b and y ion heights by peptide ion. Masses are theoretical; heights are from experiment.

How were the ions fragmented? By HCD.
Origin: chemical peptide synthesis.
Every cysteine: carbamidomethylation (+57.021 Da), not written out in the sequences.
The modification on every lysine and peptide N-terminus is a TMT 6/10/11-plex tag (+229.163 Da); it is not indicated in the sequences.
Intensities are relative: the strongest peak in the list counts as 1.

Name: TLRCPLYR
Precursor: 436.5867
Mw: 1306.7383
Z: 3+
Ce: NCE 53
ms2:
  331.218: 1.00  # b1
  175.119: 0.94  # y1
  300.705: 0.45  # b3^2+
  444.302: 0.28  # b2
  338.182: 0.24  # y2
  548.319: 0.23  # y4
  451.266: 0.17  # y3
  708.350: 0.07  # y5
  380.720: 0.06  # b4^2+
  600.403: 0.03  # b3
  429.247: 0.01  # b5^2+

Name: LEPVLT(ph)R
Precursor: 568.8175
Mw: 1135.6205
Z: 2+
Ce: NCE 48
ms2:
  472.297: 1.00  # b2
  343.254: 0.57  # b1
  175.119: 0.41  # y1
  569.350: 0.32  # b3
  668.418: 0.21  # b4
  781.502: 0.03  # b5

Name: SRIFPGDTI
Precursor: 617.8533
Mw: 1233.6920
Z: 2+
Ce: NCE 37
ms2:
  501.782: 1.00  # b7^2+
  552.306: 0.09  # b8^2+
  233.150: 0.08  # y2
  367.232: 0.08  # b4^2+
  1002.557: 0.08  # b7
  132.102: 0.06  # y1
  415.758: 0.04  # b5^2+
  444.269: 0.04  # b6^2+
  473.303: 0.04  # b2
  733.456: 0.04  # b4
  586.387: 0.03  # b3
  649.319: 0.02  # y6
  887.530: 0.02  # b6
  317.202: 0.01  # b1
  918.504: 0.01  # y8

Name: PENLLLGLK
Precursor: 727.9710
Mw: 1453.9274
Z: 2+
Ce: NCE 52
ms2:
  570.308: 1.00  # b3
  456.266: 0.61  # b2
  376.276: 0.43  # y1
  683.393: 0.43  # b4
  546.381: 0.18  # y3
  796.477: 0.16  # b5
  659.465: 0.13  # y4
  489.360: 0.08  # y2
  909.561: 0.04  # b6
  772.549: 0.03  # y5

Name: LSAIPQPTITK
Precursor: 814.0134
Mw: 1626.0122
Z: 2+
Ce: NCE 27
ms2:
  614.407: 1.00  # b4
  1013.619: 0.49  # y7
  501.323: 0.28  # b3
  788.508: 0.18  # y5
  343.254: 0.12  # b1
  477.323: 0.09  # y2
  839.519: 0.08  # b6
  376.276: 0.07  # y1
  430.286: 0.06  # b2
  507.313: 0.04  # y7^2+
  1126.703: 0.03  # y8
  1284.772: 0.03  # y10
  563.855: 0.02  # y8^2+
  590.407: 0.02  # y3
  916.567: 0.01  # y6
  1150.703: 0.01  # b9
  1197.740: 0.01  # y9

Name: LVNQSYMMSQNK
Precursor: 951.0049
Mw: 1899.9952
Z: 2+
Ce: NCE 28
ms2:
  343.254: 1.00  # b1
  442.323: 0.95  # b2
  705.409: 0.62  # y4
  836.450: 0.52  # y5
  684.424: 0.51  # b4
  1459.687: 0.50  # y10
  1217.586: 0.45  # y8
  771.456: 0.44  # b5
  967.490: 0.43  # y6
  1065.560: 0.43  # b7
  934.520: 0.40  # b6
  1130.554: 0.39  # y7
  376.276: 0.37  # y1
  1558.755: 0.37  # y11
  1196.600: 0.36  # b8
  618.377: 0.34  # y3
  556.366: 0.33  # b3
  490.319: 0.28  # y2
  1411.691: 0.23  # b10
  1283.633: 0.20  # b9
  1345.644: 0.17  # y9

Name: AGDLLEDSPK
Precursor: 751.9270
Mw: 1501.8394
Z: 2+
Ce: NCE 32
ms2:
  560.361: 1.00  # y3
  943.493: 0.93  # b7
  473.256: 0.85  # b3
  473.328: 0.47  # y2
  1030.598: 0.38  # y7
  586.340: 0.25  # b4
  376.276: 0.23  # y1
  699.424: 0.21  # b5
  828.466: 0.20  # b6
  675.387: 0.19  # y4
  804.430: 0.18  # y5
  301.207: 0.16  # b1
  917.514: 0.14  # y6
  1202.647: 0.10  # y9
  358.229: 0.06  # b2
  1145.625: 0.06  # y8